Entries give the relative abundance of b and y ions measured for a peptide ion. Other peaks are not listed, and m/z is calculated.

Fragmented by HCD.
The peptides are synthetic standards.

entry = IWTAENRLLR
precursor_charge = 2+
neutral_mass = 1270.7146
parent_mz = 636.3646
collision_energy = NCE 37
Product m/z   Intensity         Ion
    175.119         999        y(1)
    288.203          59        y(2)
    300.171         359        b(2)
    336.219         342      y(5)^2
    401.218          83        b(3)
    401.287          99        y(3)
    486.783         133      y(8)^2
    579.823         384      y(9)^2
    671.431          80        y(5)
    871.442         166        b(7)
    972.559         260        y(8)
    984.526         114        b(8)
   1097.610         136        b(9)
   1158.638          51        y(9)

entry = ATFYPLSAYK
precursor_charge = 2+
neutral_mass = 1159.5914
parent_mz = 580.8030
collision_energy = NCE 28
Product m/z   Intensity         Ion
    147.113          28        y(1)
    173.092         121        b(2)
    310.176          23        y(2)
    320.160          62        b(3)
    339.695          96      y(6)^2
    381.213          28        y(3)
    421.226          33      y(7)^2
    468.245          55        y(4)
    483.224          14        b(4)
    494.761           9      y(8)^2
    545.284           5      y(9)^2
    581.329          64        y(5)
    678.382         999        y(6)
    841.445         395        y(7)
    988.514         336        y(8)
   1089.562          11        y(9)

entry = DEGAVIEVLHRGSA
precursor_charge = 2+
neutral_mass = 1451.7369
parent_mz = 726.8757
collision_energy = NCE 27
Product m/z   Intensity         Ion
    245.077         158        b(2)
    302.098         597        b(3)
    370.214          25      y(7)^2
    373.135         999        b(4)
    390.210         258        y(4)
    434.735          37      y(8)^2
    472.204         529        b(5)
    491.277         180      y(9)^2
    527.268         461        y(5)
    540.812         288     y(10)^2
    576.330         127     y(11)^2
    585.288         148        b(6)
    604.841         430     y(12)^2
    610.325         159     b(11)^2
    638.836          73     b(12)^2
    640.353         499        y(6)
    669.362         235     y(13)^2
    682.352         159     b(13)^2
    714.330         145        b(7)
    739.421         471        y(7)
    813.399         112        b(8)
    868.464         888        y(8)
    926.483          40        b(9)
    981.548         960        y(9)
   1063.542          60       b(10)
   1080.616         307       y(10)
   1151.653          29       y(11)
   1208.675          65       y(12)

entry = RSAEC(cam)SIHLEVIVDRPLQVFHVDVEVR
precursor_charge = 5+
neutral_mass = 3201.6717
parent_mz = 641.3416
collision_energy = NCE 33
Product m/z   Intensity         Ion
    175.119         661        y(1)
    274.187         399        y(2)
    427.230         234      y(7)^2
    471.217         611      b(8)^2
    500.764          71      y(8)^2
    502.298         424        y(4)
    527.759         210      b(9)^2
    589.305         144     b(15)^3
    592.280         337     b(10)^2
    614.328         190     y(10)^2
    617.325         999        y(5)
    641.027         126     y(16)^3
    659.351         115     b(17)^3
    674.049         146     y(17)^3
    691.283         264        b(6)
    698.356         110     b(12)^2
    702.037         530     b(18)^3
    716.394         631        y(6)
    717.064         141     y(18)^3
    719.396         174     y(12)^2
    735.060         418     b(19)^3
    800.445         220     y(20)^3
    804.367         433        b(7)
    805.404         206     b(14)^2
    853.453         225        y(7)
    904.494         135     y(15)^2
   1052.552         113     b(18)^2
   1102.086         135     b(19)^2

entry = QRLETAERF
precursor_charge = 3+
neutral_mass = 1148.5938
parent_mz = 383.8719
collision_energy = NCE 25
Product m/z   Intensity         Ion
    143.087          14      b(2)^2
    166.086          55        y(1)
    199.629          18      b(3)^2
    261.637          81      y(4)^2
    264.150          82      b(4)^2
    285.167          86        b(2)
    312.161          64      y(5)^2
    314.674          39      b(5)^2
    322.187         153        y(2)
    398.251          75        b(3)
    433.224          92      y(7)^2
    451.230         866        y(3)
    492.765          19      b(8)^2
    511.275         200      y(8)^2
    522.267         999        y(4)
    527.294         406        b(4)
    623.315         545        y(5)
    628.341         144        b(5)
    699.378          18        b(6)
    752.357          52        y(6)
    865.441          43        y(7)

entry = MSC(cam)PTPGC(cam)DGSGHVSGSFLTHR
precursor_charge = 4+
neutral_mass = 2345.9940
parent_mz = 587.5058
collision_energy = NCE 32
Product m/z   Intensity         Ion
    175.119         137        y(1)
    207.116          35      y(3)^2
    219.080          64        b(2)
    263.658          37      y(4)^2
    312.178          94        y(2)
    337.193          19      y(5)^2
    379.110         129        b(3)
    399.876           9     y(11)^3
    409.219          11      y(7)^2
    413.226         304        y(3)
    447.893          25     y(13)^3
    452.735          22      y(8)^2
    476.163           9        b(4)
    502.270          42      y(9)^2
    526.310         142        y(4)
    539.579          34     y(15)^3
    570.799          48     y(10)^2
    577.211          79        b(5)
    590.937         824     y(17)^3
    599.310          39     y(11)^2
    624.620         107     y(18)^3
    642.826          40     y(12)^2
    656.971          60     y(19)^3
    671.337         211     y(13)^2
    673.378          63        y(5)
    710.314          38     y(20)^3
    728.850         237     y(14)^2
    731.285          23        b(7)
    760.410          57        y(6)
    808.865         138     y(15)^2
    817.432         133        y(7)
    837.376         320     y(16)^2
    885.902         999     y(17)^2
    904.464         501        y(8)
    936.426          74     y(18)^2
    984.953          52     y(19)^2
   1003.532         166        y(9)
   1140.591          26       y(10)
   1197.612          22       y(11)
   1341.666          28       y(13)

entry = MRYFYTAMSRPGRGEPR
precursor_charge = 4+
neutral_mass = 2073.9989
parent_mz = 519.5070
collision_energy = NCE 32
Product m/z   Intensity         Ion
    175.119         145        y(1)
    272.172         981        y(2)
    288.149          68        b(2)
    308.842          10      y(8)^3
    337.853          30      y(9)^3
    381.176          18      b(5)^2
    381.533          19     y(10)^3
    384.709          72      y(7)^2
    405.212          35     y(11)^3
    431.699          43      b(6)^2
    438.895          42     y(12)^3
    451.212          36        b(3)
    458.236          60        y(4)
    493.249          91     y(13)^3
    506.276          50      y(9)^2
    539.931          70     b(13)^3
    542.272         112     y(14)^3
    558.938          30     b(14)^3
    571.796          68     y(10)^2
    596.626         287     y(15)^3
    598.281         237        b(4)
    601.952         999     b(15)^3
    607.315          78     y(11)^2
    634.303          32     b(16)^3
    654.305          39     b(10)^2
    657.838          68     y(12)^2
    671.358          29        y(6)
    739.370          31     y(13)^2
    761.344         114        b(5)
    862.392          43        b(6)
    933.429          46        b(7)

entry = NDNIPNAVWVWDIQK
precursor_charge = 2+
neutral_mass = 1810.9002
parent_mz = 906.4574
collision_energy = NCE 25
Product m/z   Intensity         Ion
    147.113          14        y(1)
    230.077         202        b(2)
    275.171          17        y(2)
    344.120         387        b(3)
    388.255          18        y(3)
    457.204         336        b(4)
    503.282          48        y(4)
    554.257           8        b(5)
    678.359         148     y(11)^2
    689.362          93        y(5)
    734.901          35     y(12)^2
    739.337          24        b(7)
    788.430          67        y(6)
    838.405          49        b(8)
    974.509         168        y(7)
   1024.485          19        b(9)
   1073.578          59        y(8)
   1123.553          21       b(10)
   1144.615          25        y(9)
   1258.658          27       y(10)
   1309.632           8       b(11)
   1355.711         999       y(11)
   1468.795          19       y(12)
   1582.838           4       y(13)
   1665.802           3       b(14)

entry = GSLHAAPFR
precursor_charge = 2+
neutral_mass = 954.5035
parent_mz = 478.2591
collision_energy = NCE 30
Product m/z   Intensity         Ion
    145.061          21        b(2)
    175.119         176        y(1)
    258.145          18        b(3)
    317.669          21      b(7)^2
    322.187          47        y(2)
    349.690         999      y(6)^2
    395.204         274        b(4)
    406.232         225      y(7)^2
    419.240         214        y(3)
    449.748         103      y(8)^2
    466.241         219        b(5)
    490.277         521        y(4)
    537.278         121        b(6)
    561.314         953        y(5)
    634.331          91        b(7)
    698.373         311        y(6)
    781.399          33        b(8)
    811.457          29        y(7)

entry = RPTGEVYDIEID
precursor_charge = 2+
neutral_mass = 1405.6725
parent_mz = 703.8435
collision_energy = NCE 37
Product m/z   Intensity         Ion
    134.045          78        y(1)
    247.129         165        y(2)
    254.161          38        b(2)
    320.674          11      b(6)^2
    355.209           4        b(3)
    402.206          12      b(7)^2
    412.230           6        b(4)
    459.719          84      b(8)^2
    516.261           9      b(9)^2
    541.273         107        b(5)
    640.341         191        b(6)
    803.405          62        b(7)
    918.432         999        b(8)
   1031.516         131        b(9)
   1160.558         381       b(10)

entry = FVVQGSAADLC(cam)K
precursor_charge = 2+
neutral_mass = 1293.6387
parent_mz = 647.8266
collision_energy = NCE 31
Product m/z   Intensity         Ion
    147.113         201        y(1)
    247.144         999        b(2)
    307.143         196        y(2)
    346.213         141        b(3)
    420.228         180        y(3)
    474.271          34        b(4)
    475.224          42      y(9)^2
    524.758          87     y(10)^2
    535.254         139        y(4)
    606.292         163        y(5)
    677.329         144        y(6)
    764.361         153        y(7)
    821.382         873        y(8)
    875.426          32        b(9)
    949.441         263        y(9)
   1048.509         402       y(10)
   1147.578          40       y(11)

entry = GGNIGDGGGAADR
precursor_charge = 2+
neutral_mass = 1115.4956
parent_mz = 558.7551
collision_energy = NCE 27
Product m/z   Intensity         Ion
    115.050          27        b(2)
    175.119          54        y(1)
    229.093         369        b(3)
    290.146          18        y(2)
    342.177         115        b(4)
    361.183          25        y(3)
    399.199           9        b(5)
    432.220          17        y(4)
    444.712          38     y(10)^2
    489.242          41        y(5)
    501.734          43     y(11)^2
    514.226          25        b(6)
    530.244           8     y(12)^2
    546.263          62        y(6)
    603.284         293        y(7)
    718.311         245        y(8)
    775.333         999        y(9)
    888.417          80       y(10)